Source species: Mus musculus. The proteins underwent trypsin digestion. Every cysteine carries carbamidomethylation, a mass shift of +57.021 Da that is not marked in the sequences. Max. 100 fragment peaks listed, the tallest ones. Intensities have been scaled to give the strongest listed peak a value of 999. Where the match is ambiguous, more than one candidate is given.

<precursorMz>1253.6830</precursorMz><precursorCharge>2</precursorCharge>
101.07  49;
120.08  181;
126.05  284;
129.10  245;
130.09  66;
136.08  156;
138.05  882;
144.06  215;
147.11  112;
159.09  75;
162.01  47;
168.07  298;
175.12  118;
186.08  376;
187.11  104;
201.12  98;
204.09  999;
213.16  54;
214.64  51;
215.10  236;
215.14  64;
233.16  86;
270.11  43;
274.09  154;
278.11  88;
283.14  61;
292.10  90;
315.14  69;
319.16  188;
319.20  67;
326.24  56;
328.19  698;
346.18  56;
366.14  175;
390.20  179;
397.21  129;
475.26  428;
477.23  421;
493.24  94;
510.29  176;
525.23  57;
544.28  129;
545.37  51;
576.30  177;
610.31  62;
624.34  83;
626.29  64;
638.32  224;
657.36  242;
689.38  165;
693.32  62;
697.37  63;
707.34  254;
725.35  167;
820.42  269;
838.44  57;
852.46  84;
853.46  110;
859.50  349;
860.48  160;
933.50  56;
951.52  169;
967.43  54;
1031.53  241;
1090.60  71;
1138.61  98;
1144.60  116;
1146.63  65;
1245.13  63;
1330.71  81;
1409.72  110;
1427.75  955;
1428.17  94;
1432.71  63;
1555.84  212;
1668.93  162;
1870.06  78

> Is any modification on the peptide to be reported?
None to report.

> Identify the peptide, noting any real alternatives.
DVIFYSILKPWLGDGLLVSAGDK
Assignment confidence: very strong
Lower-ranked matches: none close

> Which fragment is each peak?
147.11 y1 | 319.16 y3 | 390.20 y4 | 477.23 y5 | 576.30 y6 | 689.38 y7 | 859.50 y9 | 1031.53 y11 | 1330.71 y13 | 1427.75 y14 | 1555.84 y15 | 1668.93 y16 | 1146.63 y21(2+) | 215.10 b2 | 328.19 b3 | 475.26 b4 | 638.32 b5 | 725.35 b6 | 838.44 b7 | 951.52 b8 | 129.10 y1-H2O | 130.09 y1-NH3 | 1409.72 y14-H2O | 707.34 b6-H2O | 820.42 b7-H2O | 933.50 b8-H2O | 187.11 a2 | 201.12 int. SI | 213.16 int. VI | 326.24 int. LLV | 626.29 int. PWLGDG | 120.08 Imm-F | 136.08 Imm-Y | 159.09 Imm-W